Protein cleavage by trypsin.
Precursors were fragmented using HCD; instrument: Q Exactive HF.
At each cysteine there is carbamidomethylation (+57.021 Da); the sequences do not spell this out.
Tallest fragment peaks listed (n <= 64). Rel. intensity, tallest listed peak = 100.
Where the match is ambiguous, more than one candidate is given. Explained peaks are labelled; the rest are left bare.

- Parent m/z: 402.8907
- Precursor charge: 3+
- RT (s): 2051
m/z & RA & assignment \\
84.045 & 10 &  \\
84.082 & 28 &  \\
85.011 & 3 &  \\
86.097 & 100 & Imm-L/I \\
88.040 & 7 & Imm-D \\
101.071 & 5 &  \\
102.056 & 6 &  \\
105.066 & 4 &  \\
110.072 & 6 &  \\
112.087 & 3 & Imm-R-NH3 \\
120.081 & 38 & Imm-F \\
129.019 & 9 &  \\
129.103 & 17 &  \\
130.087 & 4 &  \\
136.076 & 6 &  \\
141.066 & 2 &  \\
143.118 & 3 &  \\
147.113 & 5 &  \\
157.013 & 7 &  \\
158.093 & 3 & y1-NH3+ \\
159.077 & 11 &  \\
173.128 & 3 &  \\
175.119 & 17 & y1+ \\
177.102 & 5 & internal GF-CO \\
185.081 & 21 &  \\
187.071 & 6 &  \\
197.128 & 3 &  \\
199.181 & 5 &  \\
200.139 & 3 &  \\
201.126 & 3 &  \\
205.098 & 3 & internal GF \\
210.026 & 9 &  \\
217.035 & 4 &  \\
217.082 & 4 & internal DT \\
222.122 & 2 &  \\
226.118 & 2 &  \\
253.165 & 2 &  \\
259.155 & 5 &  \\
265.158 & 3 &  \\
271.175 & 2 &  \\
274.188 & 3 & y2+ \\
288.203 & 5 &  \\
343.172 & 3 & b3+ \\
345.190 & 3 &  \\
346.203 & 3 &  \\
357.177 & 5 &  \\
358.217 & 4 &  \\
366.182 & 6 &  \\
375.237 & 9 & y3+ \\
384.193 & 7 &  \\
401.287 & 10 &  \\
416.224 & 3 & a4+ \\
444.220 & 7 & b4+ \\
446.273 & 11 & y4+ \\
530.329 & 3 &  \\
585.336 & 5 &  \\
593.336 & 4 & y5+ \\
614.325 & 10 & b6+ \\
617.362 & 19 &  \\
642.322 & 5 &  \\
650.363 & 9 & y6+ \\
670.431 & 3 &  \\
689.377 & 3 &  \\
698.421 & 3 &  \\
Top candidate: ARDTIGFATVR (prob. 0.99)
Modified residues: none
Molecular formula: C52H87N17O16
Backbone bonds with an ion: 8 of 10
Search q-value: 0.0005
Neutral mass: 1205.650 Da